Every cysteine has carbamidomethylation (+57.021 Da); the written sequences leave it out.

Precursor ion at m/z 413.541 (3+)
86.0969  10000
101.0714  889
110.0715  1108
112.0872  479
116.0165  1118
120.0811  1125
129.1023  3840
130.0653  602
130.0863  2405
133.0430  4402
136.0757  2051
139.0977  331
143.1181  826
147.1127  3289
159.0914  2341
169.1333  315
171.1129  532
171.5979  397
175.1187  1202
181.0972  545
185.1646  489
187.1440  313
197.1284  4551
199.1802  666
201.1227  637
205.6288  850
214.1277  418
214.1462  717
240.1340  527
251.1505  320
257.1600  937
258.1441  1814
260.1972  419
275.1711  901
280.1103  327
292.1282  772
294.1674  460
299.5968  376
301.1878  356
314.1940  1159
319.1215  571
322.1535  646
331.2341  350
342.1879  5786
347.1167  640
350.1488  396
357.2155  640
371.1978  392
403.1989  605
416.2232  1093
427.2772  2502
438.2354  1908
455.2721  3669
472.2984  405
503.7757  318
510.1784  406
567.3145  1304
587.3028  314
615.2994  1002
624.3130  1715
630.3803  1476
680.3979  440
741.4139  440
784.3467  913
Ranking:
* RGQICWYQK, probability 99%
Mods: only the fixed ones; Protein match: Farnesyl pyrophosphate synthase (FDPS, P14324); Residues: 179-187; Taxon: Homo sapiens; Neutral mass: 1237.601 Da
Peak assignments:
| m/z | ion |
|---|---|
| 86.10 | immonium L/I |
| 101.07 | immonium Q |
| 112.09 | immonium R-NH3 |
| 129.10 | y1-H2O |
| 130.09 | y1-NH3 |
| 133.04 | immonium C(cam) |
| 136.08 | immonium Y |
| 147.11 | y1 |
| 159.09 | immonium W |
| 171.60 | b3++ |
| 214.13 | b2 |
| 257.16 | y2-H2O |
| 258.14 | y2-NH3 |
| 275.17 | y2 |
| 292.13 | int(YQ) |
| 314.19 | a3 |
| 319.12 | int(CW-CO) |
| 322.15 | int(WY-CO) |
| 342.19 | b3 |
| 347.12 | int(CW) |
| 350.15 | int(WY) |
| 427.28 | a4 |
| 438.24 | y3 |
| 455.27 | b4 |
| 510.18 | int(CWY) |
| 615.30 | b5 |
| 624.31 | y4 |
| 784.35 | y5 |

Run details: Sample origin: Homo sapiens. The sample: run type: fraction series; strain: Hep3B; material: cells; health: hepatocellular carcinoma; method: Q Exactive, data-dependent LC-MS/MS; fraction: fraction 9. The data were collected using HCD fragmentation.